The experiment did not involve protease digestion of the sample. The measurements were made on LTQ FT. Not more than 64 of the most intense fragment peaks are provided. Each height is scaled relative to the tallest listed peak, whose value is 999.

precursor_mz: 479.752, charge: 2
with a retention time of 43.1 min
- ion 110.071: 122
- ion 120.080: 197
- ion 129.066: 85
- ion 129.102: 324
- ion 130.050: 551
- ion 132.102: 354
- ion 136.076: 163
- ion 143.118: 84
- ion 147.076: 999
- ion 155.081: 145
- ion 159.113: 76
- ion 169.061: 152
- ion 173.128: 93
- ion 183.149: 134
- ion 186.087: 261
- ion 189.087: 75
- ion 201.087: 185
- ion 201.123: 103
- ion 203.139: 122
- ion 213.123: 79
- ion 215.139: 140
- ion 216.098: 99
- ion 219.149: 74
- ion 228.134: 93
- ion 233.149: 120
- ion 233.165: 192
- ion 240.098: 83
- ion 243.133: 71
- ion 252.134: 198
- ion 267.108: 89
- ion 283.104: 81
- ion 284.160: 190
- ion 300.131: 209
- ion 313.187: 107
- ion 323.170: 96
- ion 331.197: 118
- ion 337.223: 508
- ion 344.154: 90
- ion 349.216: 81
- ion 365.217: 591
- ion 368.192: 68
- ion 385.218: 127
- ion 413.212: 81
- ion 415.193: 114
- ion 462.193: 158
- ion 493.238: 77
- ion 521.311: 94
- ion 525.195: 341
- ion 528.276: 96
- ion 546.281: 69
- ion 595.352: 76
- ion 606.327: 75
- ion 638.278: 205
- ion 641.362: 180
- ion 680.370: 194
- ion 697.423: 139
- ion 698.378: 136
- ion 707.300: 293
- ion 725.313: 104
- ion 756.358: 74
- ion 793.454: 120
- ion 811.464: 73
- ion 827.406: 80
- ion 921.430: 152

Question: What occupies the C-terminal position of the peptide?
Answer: L/I, that is, leucine or isoleucine.

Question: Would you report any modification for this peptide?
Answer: No reportable modification.

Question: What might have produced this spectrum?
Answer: {"GQNISQQAL": "99%"}

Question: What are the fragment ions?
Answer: 132.102 y1, 169.061 b2-NH3, 186.087 b2, 203.139 y2, 283.104 b3-NH3, 300.131 b3, 313.187 y3-H2O, 331.197 y3, 385.218 a4, 413.212 b4, 528.276 y5-H2O, 546.281 y5, 641.362 y6-H2O, 756.358 b7, 827.406 b8